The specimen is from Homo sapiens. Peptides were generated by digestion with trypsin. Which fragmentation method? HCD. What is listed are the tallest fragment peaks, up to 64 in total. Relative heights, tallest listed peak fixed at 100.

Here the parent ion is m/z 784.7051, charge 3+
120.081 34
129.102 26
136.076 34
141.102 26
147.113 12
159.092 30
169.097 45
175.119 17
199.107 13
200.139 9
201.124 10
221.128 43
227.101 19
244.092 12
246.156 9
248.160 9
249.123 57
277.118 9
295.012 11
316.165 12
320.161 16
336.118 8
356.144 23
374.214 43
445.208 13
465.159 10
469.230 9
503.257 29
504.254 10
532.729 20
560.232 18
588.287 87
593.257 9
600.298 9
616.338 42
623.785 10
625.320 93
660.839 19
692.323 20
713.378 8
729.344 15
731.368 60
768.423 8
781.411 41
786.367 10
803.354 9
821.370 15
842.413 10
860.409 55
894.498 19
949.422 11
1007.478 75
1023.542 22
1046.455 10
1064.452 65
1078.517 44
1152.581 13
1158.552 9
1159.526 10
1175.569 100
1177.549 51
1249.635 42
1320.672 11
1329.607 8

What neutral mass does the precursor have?
2351.093 Da, found by subtracting 1.00728 from the m/z and multiplying the difference by 3.

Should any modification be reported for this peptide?
None.

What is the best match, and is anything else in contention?
DGYEKVEQDLPAFEDLEGAAR, probability 0.99

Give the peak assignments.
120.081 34 F immonium
129.102 26 unknown
136.076 34 Y immonium
141.102 26 int. PA-CO
147.113 12 unknown
159.092 30 unknown
169.097 45 int. PA
175.119 17 y1
199.107 13 unknown
200.139 9 unknown
201.124 10 unknown
221.128 43 unknown
227.101 19 unknown
244.092 12 int. QD
246.156 9 y2
248.160 9 unknown
249.123 57 int. FE-CO
277.118 9 int. FE
295.012 11 unknown
316.165 12 int. PAF
320.161 16 unknown
336.118 8 b3
356.144 23 unknown
374.214 43 y4
445.208 13 int. PAFE
465.159 10 b4
469.230 9 unknown
503.257 29 y5
504.254 10 unknown
532.729 20 b9++
560.232 18 int. PAFED
588.287 87 y11++
593.257 9 b5
600.298 9 unknown
616.338 42 y6
623.785 10 unknown
625.320 93 unknown
660.839 19 unknown
692.323 20 b6
713.378 8 unknown
729.344 15 unknown
731.368 60 y7
768.423 8 unknown
781.411 41 unknown
786.367 10 unknown
803.354 9 b7-H2O
821.370 15 b7
842.413 10 unknown
860.409 55 y8
894.498 19 unknown
949.422 11 b8
1007.478 75 y9
1023.542 22 unknown
1046.455 10 unknown
1064.452 65 b9
1078.517 44 y10
1152.581 13 unknown
1158.552 9 y11-NH3
1159.526 10 b10-H2O
1175.569 100 y11
1177.549 51 unknown
1249.635 42 unknown
1320.672 11 unknown
1329.607 8 unknown